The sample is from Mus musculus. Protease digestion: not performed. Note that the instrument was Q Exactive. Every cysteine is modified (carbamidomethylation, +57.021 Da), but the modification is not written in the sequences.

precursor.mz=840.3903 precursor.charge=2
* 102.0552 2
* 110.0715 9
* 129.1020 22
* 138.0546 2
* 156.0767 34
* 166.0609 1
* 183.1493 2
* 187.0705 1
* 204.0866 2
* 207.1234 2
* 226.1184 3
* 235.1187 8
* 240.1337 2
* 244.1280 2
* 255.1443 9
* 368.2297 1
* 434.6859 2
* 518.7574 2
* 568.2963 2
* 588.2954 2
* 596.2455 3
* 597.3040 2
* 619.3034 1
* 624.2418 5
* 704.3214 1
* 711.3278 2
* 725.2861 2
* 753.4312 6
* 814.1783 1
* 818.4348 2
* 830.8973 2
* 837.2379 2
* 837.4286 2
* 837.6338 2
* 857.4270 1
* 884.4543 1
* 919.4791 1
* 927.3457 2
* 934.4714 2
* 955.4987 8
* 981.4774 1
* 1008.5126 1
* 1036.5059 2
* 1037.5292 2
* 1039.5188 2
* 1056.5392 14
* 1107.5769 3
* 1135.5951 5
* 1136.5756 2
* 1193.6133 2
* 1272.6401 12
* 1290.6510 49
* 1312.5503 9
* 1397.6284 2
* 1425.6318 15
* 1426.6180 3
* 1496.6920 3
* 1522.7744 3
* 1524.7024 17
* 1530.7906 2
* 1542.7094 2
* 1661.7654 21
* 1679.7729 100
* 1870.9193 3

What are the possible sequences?
(-17.03)-QYDPHTSDGRTAIVH 99%

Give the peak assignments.
110.07 (Imm-H), 156.08 (y1), 207.12 (int. PH-CO), 235.12 (int. PH), 255.14 (y2), 368.23 (y3), 588.30 (y11-H2O++), 596.25 (a5), 597.30 (y11++), 624.24 (b5), 704.32 (b13-H2O++), 725.29 (b6), 753.43 (y7), 927.35 (b8), 955.50 (y9), 1039.52 (y10-NH3), 1056.54 (y10), 1193.61 (y11), 1272.64 (y12-H2O), 1290.65 (y12), 1312.55 (b12), 1425.63 (b13), 1524.70 (b14), 1679.77 (parent)

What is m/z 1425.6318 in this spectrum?
m/z 1425.6318 = b13; the first 13 residues (QYDPHTSDGRTAI), charge 1+.

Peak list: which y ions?
y1, y2, y3, y7, y9, y10, y11 and y12.

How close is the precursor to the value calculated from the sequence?
Using the theoretical m/z of 840.3923, one obtains an error of -2.3 ppm.